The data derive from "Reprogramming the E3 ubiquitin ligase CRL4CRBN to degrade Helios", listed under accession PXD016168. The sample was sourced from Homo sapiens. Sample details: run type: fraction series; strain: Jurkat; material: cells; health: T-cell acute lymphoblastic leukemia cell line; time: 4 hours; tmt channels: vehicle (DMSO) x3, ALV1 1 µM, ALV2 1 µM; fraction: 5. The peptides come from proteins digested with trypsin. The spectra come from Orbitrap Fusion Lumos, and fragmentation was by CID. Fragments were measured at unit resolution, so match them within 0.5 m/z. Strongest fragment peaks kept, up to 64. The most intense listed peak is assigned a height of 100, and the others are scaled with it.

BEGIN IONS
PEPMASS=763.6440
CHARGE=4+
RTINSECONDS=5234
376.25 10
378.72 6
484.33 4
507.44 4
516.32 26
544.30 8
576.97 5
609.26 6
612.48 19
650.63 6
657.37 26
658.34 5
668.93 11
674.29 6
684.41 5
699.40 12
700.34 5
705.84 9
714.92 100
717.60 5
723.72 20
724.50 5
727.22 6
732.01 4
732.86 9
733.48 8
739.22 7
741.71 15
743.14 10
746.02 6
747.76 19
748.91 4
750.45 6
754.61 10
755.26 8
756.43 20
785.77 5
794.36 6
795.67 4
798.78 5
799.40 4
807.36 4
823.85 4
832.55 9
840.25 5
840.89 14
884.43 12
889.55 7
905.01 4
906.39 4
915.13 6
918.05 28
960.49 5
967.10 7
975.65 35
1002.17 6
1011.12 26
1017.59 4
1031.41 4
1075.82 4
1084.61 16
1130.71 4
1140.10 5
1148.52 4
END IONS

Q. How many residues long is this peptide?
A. It contains 24 residues.

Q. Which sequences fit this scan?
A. (tmt)-ENALVQM(ox)ADGNQAQLAMSHLNGHK(tmt)
Match probability: 0.99

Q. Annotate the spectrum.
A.
y16²⁺ 975.65
y15²⁺ 918.05
a3 516.32
y17²⁺ 1011.12
b4 657.37
b5 756.43
y18³⁺ 723.72
y9²⁺ or y15³⁺ 612.48
y18²⁺ or b8-H2O 1084.61
b6 884.43
y1 376.25
y13²⁺ 832.55
y11²⁺ 732.86
b3 544.30
y14²⁺ 889.55
b13²⁺ 794.36
y4 684.41
b4+i 658.34
y19²⁺ 1148.52

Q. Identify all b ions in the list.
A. b3, b4, b5, b6 and b13.